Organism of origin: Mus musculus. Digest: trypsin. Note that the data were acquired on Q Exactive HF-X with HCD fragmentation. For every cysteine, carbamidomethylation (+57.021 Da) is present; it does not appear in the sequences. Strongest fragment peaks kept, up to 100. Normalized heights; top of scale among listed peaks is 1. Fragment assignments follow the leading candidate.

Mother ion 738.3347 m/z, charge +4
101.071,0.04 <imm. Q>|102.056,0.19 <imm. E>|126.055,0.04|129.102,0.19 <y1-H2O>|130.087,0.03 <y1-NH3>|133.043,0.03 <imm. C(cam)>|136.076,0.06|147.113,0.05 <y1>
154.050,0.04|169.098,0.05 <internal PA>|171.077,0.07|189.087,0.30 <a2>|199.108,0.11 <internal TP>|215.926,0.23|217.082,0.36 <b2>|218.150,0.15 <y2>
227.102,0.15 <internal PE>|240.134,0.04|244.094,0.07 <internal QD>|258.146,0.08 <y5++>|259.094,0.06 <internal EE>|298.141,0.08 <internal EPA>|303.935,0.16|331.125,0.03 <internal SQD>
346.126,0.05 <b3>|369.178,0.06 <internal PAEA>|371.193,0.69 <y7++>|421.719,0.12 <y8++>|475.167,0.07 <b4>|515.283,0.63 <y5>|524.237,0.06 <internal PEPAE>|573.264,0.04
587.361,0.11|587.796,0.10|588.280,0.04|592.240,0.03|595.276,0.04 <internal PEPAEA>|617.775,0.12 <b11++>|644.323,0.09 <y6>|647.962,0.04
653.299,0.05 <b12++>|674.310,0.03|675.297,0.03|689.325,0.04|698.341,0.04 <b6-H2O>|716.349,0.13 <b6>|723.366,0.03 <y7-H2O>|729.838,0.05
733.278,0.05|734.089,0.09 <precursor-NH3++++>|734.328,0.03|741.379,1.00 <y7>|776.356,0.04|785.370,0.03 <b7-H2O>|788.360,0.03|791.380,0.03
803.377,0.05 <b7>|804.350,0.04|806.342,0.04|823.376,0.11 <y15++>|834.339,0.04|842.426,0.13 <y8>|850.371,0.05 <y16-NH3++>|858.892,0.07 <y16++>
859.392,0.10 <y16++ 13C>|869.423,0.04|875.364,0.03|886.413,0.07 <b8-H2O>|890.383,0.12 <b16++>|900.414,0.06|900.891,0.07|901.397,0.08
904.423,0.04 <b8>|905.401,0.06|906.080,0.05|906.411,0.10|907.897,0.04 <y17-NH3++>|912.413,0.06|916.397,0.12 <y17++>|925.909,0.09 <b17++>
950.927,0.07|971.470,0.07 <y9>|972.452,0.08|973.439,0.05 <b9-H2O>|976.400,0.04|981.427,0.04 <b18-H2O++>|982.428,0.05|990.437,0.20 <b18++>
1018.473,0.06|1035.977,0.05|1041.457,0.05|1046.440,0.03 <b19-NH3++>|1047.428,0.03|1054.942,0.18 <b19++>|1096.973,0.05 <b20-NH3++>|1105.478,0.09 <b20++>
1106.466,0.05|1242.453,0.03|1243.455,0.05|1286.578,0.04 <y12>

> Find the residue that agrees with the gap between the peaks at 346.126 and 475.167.
A gap of 129.041 fits glutamate (E), residue mass 129.043.

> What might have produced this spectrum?
SEEEKLSTSQDAACKDAEETPEPAEAK, 99%

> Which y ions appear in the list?
y1, y2, y5, y6, y7, y8, y9, y12, y15, y16 and y17.